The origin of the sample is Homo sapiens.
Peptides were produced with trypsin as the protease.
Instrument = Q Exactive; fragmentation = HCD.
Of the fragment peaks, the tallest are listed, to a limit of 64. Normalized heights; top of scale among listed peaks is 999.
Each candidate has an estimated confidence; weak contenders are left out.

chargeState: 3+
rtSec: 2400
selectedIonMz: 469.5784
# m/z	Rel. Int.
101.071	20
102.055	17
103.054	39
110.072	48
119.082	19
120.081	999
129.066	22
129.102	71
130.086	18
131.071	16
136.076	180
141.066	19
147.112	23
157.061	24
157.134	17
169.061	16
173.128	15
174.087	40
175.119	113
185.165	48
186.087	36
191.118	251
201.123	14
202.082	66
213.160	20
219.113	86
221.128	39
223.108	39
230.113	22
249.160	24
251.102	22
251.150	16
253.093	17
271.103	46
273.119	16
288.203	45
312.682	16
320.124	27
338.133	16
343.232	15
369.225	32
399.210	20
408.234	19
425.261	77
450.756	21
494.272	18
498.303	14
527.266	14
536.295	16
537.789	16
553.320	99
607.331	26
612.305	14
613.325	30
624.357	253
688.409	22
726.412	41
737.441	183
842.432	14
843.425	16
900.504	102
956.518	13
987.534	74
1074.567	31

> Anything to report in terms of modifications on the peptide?
No, nothing to report.

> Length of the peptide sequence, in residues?
12 residues in total.

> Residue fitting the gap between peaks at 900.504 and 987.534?
The gap equals 87.030 and corresponds to serine (S), which has a residue mass of 87.032.

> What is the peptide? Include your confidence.
FANSSYLAQHIR
Estimated confidence: 0.99

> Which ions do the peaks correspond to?
101.071 = imm. Q, 110.072 = imm. H, 120.081 = imm. F, 136.076 = imm. Y, 174.087 = internal-NS-CO, 175.119 = y1, 186.087 = internal-AN, 191.118 = a2, 202.082 = internal-NS, 219.113 = b2, 223.108 = internal-SY-CO, 251.102 = internal-SY, 251.150 = internal-HI, 273.119 = internal-ANS, 288.203 = y2, 312.682 = y5^2, 320.124 = internal-SSY-H2O, 338.133 = internal-SSY, 369.225 = y6^2, 408.234 = y3-NH3, 425.261 = y3, 450.756 = y7^2, 494.272 = y8^2, 536.295 = y4-NH3, 537.789 = y9^2, 553.320 = y4, 607.331 = y5-NH3, 624.357 = y5, 737.441 = y6, 900.504 = y7, 987.534 = y8, 1074.567 = y9

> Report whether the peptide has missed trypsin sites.
Zero missed sites.

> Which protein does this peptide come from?
Zinc finger protein 384 (ZNF384, Q8TF68), residues 265 to 276.

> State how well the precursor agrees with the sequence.
Calculation gives m/z 469.5774, hence an error of +2.2 ppm.